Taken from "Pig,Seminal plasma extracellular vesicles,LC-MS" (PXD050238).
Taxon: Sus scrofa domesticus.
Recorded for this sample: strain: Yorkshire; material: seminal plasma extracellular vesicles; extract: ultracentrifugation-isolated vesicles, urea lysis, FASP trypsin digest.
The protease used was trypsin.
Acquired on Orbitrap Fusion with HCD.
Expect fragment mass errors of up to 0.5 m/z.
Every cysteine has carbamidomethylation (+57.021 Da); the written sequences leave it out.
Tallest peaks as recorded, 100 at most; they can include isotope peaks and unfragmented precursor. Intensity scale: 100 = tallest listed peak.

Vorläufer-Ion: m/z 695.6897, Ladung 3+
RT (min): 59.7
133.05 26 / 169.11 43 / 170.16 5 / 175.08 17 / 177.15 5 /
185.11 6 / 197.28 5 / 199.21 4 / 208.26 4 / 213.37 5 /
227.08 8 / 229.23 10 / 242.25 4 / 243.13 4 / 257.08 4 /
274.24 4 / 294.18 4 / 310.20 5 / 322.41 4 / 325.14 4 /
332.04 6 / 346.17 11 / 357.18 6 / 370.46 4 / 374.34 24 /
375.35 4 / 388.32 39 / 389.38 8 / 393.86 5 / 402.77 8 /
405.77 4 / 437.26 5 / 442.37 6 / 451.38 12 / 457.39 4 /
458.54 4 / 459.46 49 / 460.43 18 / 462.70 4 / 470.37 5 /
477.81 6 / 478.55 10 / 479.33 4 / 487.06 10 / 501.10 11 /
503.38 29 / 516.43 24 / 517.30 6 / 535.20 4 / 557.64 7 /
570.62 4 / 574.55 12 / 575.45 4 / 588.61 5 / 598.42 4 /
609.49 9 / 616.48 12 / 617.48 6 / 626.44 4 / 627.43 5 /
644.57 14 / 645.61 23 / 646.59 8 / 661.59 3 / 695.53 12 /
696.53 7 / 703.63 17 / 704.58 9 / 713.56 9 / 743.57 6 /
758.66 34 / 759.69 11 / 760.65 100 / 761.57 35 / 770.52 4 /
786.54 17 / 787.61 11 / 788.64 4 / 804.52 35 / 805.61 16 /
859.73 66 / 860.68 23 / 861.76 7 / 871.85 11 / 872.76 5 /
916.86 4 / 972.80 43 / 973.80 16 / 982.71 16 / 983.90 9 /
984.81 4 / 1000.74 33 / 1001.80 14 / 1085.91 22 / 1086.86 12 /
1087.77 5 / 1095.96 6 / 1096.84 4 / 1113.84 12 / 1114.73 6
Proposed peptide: QPLSSMCPVIIVGEDGQVR (0.99)
Monoisotopic mass: 2084.0394 Da
Neutral mass: 2084.047 Da
Peak annotations: 459.46 y4; 574.55 y5 +D; 703.63 y6 +E; 760.65 y7 +G; 859.73 y8 +V; 972.80 y9 +I; 487.06 y9(2+); 1085.91 y10 +I; 644.57 b6; 804.52 b7 +C; 1000.74 b9 +PV; 501.10 b9(2+); 1113.84 b10 +I; 743.57 y7-NH3; 322.41 b3-NH3; 786.54 b7-H2O; 982.71 b9-H2O; 460.43 y4 isotope; 575.45 y5 isotope; 704.58 y6 isotope; 761.57 y7 isotope; 805.61 b7 isotope; 860.68 y8 isotope; 973.80 y9 isotope; 983.90 b9-H2O isotope; 1001.80 b9 isotope; 1086.86 y10 isotope; 1114.73 b10 isotope